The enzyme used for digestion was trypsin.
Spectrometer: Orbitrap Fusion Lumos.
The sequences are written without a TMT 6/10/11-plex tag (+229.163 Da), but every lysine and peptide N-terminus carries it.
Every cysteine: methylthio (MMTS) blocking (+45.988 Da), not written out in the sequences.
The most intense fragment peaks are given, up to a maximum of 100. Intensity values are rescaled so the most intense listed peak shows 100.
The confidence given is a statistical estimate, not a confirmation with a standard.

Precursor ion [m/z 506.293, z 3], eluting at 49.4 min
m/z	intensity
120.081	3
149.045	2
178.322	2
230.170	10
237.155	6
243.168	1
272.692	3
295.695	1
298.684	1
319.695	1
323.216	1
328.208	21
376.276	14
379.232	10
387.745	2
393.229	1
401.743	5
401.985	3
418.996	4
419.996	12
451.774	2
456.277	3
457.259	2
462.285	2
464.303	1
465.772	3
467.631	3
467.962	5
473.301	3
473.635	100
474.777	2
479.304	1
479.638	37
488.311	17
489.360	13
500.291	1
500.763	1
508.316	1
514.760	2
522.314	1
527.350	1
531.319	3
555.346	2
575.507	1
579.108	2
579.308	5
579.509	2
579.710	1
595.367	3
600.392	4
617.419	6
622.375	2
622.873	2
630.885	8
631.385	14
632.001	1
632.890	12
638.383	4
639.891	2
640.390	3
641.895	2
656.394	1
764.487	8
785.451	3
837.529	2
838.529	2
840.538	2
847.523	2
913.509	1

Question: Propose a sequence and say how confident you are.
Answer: SRVT(ph)FQLK
Estimated confidence: near certain

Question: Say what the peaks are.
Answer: y1 = 376.276 | y2 = 489.360 | y3 = 617.419 | y4 = 764.487 | b2 = 473.301 | b2^2+ = 237.155 | b6^2+ = 514.760 | y3-NH3 = 600.392 | y5-H3PO4 = 847.523 | b2-NH3 = 456.277 | b3-NH3 = 555.346 | b4-H3PO4^2+ = 328.208 | b5-H3PO4^2+ = 401.743 | b6-H3PO4^2+ = 465.772 | b7-H3PO4^2+ = 522.314 | precursor-H3PO4^3+ = 473.635 | precursor-H2O^3+ = 500.291 | imm. F = 120.081 | intact tag = 230.170

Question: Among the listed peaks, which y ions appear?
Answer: y1, y2, y3 and y4.

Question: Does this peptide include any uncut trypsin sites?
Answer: 1 found, after R2.

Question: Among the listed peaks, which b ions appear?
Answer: b2 and b6.

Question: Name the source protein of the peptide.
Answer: Myosin-2 (Myh2, G3UW82), residues 274 to 281; number of other genes with the same peptide: 4.